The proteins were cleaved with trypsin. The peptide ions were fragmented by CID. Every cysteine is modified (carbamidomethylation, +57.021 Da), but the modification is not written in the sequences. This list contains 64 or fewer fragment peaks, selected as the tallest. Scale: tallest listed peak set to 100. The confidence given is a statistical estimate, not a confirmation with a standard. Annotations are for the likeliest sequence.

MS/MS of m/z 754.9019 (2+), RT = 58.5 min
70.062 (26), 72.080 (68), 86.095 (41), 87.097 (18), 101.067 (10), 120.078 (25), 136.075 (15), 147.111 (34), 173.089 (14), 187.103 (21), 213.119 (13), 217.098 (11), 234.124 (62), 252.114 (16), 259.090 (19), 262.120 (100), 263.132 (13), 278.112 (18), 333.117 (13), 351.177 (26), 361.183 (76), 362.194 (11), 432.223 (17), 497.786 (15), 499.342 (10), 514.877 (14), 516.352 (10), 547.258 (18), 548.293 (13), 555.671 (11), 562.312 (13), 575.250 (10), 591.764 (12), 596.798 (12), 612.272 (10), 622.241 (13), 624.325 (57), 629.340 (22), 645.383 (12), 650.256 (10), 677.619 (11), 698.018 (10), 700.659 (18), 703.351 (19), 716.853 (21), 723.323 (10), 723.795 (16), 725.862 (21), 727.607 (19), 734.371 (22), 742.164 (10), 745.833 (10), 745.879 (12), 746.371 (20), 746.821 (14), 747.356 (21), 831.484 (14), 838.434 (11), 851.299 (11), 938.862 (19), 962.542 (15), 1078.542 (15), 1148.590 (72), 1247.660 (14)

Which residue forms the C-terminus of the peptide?
Lysine (K)

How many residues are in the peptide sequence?
The peptide is 13 residues long.

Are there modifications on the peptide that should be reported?
No, none to report.

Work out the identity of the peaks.
72.080 imm. V; 86.095 imm. L/I; 120.078 imm. F; 147.111 y1+; 234.124 a2+; 262.120 b2+; 361.183 b3+; 432.223 b4+; 516.352 y4+; 547.258 b5+; 624.325 y11++; 645.383 y5+; 745.879 p-H2O++; 746.371 p-NH3++; 831.484 y7+; 962.542 y8+; 1148.590 y10+; 1247.660 y11+

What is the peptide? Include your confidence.
NFVADMSVEQLKK
Estimated probability: 0.90